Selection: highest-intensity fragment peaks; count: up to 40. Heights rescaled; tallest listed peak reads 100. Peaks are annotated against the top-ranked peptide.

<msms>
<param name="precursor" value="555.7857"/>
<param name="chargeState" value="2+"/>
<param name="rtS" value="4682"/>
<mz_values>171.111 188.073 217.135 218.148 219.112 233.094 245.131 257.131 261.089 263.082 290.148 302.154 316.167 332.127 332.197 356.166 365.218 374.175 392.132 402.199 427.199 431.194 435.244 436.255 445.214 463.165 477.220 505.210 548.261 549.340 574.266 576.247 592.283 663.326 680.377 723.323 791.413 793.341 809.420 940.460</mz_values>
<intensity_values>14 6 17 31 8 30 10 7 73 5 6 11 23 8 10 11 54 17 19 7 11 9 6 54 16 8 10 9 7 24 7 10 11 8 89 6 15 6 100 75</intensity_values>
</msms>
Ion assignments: 218.15: y2, 365.22: y3, 436.26: y4, 549.34: y5, 680.38: y6, 809.42: y7, 940.46: y8, 171.11: b2, 302.15: b3, 431.19: b4, 791.41: y7-H2O, 217.14: int. LM-CO, 219.11: int. AF, 233.09: int. ME-CO, 245.13: int. LM, 261.09: int. ME, 290.15: int. AFA, 316.17: int. MIA, 332.20: int. IAF, 374.18: int. LME, 392.13: int. MEM, 445.21: int. EMIA, 505.21: int. LMEM
Matches:
1. GLMEMIAFAK	0.99
Monoisotopic mass: 1109.5613 Da | Intensity explained: 84% | Peptide ends: one end was not made by the enzyme | Residues whose order the peaks leave open: G1-L2, A9-K10

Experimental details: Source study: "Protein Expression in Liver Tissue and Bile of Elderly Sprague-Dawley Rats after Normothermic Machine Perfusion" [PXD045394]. Material from Rattus norvegicus was analysed. The peptides result from digestion with trypsin. Instrument of acquisition: impact II.